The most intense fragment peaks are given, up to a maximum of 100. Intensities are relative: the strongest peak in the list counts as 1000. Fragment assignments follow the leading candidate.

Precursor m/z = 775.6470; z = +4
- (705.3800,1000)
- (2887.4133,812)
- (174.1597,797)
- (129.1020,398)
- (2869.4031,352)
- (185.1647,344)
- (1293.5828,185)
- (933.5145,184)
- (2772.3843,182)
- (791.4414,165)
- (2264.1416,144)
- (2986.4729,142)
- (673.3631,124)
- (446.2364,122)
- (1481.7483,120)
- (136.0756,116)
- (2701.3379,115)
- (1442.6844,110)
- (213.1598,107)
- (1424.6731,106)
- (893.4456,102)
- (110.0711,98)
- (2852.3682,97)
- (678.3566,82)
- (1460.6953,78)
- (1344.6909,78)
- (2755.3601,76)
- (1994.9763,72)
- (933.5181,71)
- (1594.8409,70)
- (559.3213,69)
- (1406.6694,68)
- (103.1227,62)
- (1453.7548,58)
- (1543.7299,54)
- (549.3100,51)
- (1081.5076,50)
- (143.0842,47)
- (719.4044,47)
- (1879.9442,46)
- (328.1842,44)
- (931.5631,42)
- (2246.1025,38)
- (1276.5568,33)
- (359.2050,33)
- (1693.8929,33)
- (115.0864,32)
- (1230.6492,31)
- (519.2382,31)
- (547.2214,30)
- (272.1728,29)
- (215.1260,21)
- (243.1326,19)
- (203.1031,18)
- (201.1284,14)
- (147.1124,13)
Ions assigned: Imm-H 110.0711 | Imm-Y 136.0756 | a2 185.1647 | b2 213.1598 | y2 272.1728 | b3 328.1842 | y3 359.2050 | y4 446.2364 | y5 559.3213 | y6 673.3631 | y8 893.4456 | y20-NH3^2+ 1081.5076 | y12-NH3 1276.5568 | y12 1293.5828 | y13 1406.6694 | y14 1543.7299 | b16 1693.8929 | b22 2264.1416 | y25 2701.3379 | y26-NH3 2755.3601 | y26 2772.3843 | y27-H2O 2869.4031 | y27 2887.4133 | y28 2986.4729
Candidates, best first:
1. LVDAGIRPVSIASYNHLGNNDGYNLSSPR: 99%
Mods: none
Chemical formula: C134H211N41O44
Calculated mass: 3098.5534 Da
Mass error: +1.8 ppm
Intensity explained: 46%
Measured neutral mass: 3098.559 Da
Specificity: one end was not made by the enzyme
Order taken from the database: G5-N15, G18-D21, P28-R29

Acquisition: The peptides result from digestion with trypsin.